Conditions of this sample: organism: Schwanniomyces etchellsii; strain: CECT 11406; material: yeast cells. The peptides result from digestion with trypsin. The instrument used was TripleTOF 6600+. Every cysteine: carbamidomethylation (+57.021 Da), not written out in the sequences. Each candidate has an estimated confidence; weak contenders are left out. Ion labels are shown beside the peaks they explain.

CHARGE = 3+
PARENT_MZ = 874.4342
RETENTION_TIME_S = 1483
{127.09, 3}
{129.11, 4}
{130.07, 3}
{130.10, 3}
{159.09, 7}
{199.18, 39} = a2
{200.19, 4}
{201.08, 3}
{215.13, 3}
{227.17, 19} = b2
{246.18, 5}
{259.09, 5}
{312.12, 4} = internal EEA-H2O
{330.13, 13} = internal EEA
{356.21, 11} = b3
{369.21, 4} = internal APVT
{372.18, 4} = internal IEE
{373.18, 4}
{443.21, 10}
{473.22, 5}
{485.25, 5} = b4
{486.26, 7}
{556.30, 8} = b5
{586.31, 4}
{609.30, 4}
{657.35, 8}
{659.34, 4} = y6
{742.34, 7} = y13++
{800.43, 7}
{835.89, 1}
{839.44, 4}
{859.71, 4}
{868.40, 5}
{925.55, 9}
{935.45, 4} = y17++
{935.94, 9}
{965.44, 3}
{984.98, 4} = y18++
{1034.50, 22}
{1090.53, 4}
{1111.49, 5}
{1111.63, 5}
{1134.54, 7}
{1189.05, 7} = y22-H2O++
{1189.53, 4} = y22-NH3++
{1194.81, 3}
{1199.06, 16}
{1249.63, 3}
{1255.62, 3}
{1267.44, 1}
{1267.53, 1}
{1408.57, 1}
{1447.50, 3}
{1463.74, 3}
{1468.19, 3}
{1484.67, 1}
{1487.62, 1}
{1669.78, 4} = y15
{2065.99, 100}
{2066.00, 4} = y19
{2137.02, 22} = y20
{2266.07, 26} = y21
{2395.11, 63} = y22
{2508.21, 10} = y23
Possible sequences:
* IIEEAPVTVADRDTFSSMENAAVR [fairly confident, 90%]
Modifications: none | Monoisotopic mass: 2620.2803 Da | Mass error: +0.2 ppm | Bonds covered: 10 of 23 | Measured neutral mass: 2620.281 Da | Order not shown by the fragments: T8-V9, A10-D11, R12-M18, E19-R24